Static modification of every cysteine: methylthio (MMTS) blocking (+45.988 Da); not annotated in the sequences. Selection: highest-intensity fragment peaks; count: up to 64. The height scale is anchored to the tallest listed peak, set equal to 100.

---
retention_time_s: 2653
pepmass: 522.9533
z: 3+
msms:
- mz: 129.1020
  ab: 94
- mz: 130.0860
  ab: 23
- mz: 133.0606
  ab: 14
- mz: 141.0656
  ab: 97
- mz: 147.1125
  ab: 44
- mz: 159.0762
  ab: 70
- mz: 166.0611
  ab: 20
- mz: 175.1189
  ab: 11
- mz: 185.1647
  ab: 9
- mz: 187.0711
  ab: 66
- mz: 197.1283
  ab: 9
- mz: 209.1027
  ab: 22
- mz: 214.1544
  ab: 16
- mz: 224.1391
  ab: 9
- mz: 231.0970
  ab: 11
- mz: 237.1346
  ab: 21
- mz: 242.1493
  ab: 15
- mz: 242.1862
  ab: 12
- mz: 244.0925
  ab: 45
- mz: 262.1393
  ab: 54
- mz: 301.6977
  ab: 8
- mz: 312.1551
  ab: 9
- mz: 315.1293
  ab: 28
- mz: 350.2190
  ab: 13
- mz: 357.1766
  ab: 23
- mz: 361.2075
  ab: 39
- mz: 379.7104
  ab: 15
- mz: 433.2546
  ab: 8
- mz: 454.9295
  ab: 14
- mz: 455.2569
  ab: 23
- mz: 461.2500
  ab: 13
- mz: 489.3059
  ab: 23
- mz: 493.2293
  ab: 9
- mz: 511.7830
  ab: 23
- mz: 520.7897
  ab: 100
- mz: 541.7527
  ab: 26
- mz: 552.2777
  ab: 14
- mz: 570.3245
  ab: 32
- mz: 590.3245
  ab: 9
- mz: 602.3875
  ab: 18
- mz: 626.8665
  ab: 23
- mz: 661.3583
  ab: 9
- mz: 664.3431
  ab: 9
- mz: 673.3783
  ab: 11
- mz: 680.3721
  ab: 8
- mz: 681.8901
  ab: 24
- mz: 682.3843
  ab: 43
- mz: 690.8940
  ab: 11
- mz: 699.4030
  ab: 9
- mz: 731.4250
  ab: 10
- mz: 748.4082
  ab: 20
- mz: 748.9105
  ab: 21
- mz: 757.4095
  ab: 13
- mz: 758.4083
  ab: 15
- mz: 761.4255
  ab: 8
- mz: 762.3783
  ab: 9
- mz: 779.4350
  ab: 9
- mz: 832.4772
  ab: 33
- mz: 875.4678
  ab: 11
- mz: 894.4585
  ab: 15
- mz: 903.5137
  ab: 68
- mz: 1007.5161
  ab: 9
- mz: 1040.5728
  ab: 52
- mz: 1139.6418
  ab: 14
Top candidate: ADQLVHATEIKVDK (confidence 0.99)
Molecular formula: C68H115N19O23
Calculated monoisotopic mass: 1565.8413 Da
Explained intensity: 72%
Backbone bonds with an ion: 13 of 13
Annotated peaks: y1-H2O (129.1020); y1-NH3 (130.0860); y1 (147.1125); a2 (159.0762); b2 (187.0711); int HA (209.1027); int QL-CO (214.1544); int TE (231.0970); int VH (237.1346); int QL (242.1493); int IK (242.1862); int DQ (244.0925); y2 (262.1393); y5^2 (301.6977); b3 (315.1293); int LVH (350.2190); int DQL (357.1766); y3 (361.2075); y4 (489.3059); y9-H2O^2 (511.7830); y9^2 (520.7897); y10^2 (570.3245); y5 (602.3875); y11^2 (626.8665); b6 (664.3431); y12-H2O^2 (681.8901); y12-NH3^2 (682.3843); y12^2 (690.8940); y6 (731.4250); y13^2 (748.4082); y13^2+i (748.9105); y7 (832.4772); y8 (903.5137); y9 (1040.5728); y10 (1139.6418)

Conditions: The sample was taken from Marchantia polymorpha. The peptides result from digestion with trypsin. Precursors were fragmented using HCD; instrument: Orbitrap Exploris 480.